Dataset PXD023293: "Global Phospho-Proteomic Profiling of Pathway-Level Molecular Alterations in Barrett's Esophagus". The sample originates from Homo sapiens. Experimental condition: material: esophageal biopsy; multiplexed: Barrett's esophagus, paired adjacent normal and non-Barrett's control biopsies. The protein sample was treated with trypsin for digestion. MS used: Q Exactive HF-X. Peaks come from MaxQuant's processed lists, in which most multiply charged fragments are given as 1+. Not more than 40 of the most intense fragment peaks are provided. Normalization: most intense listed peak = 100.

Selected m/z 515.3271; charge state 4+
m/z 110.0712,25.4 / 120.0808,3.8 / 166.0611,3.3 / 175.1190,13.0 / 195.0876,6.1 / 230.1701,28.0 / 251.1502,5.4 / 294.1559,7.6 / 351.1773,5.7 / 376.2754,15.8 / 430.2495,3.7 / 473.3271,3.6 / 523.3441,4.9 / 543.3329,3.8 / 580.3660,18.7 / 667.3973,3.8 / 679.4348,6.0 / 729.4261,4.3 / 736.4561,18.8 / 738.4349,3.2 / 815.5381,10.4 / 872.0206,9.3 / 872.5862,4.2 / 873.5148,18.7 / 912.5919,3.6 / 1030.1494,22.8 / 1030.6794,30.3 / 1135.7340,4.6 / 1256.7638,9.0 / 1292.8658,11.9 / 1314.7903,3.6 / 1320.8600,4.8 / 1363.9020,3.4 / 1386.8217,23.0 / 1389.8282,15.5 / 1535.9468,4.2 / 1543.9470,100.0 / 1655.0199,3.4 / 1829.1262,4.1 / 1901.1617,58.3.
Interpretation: [TMT6plex]-YK[TMT6plex]K[TMT6plex]GGVASGFK[TMT6plex] (confidence 90%)
Mods: a TMT 6/10/11-plex tag on the N-terminus, a TMT 6/10/11-plex tag on K2, a TMT 6/10/11-plex tag on K3 and a TMT 6/10/11-plex tag on K11
Calculated monoisotopic mass: 2057.2809 Da
Precursor neutral mass: 2057.279 Da
Fragment assignments: imm. F = 120.0808; tag ion = 230.1701; y1 = 376.2754; y2 = 523.3441; y3 = 580.3660; y4 = 667.3973; y5 = 738.4349; a6 = 1292.8658; b6 = 1320.8600; b9 = 1535.9468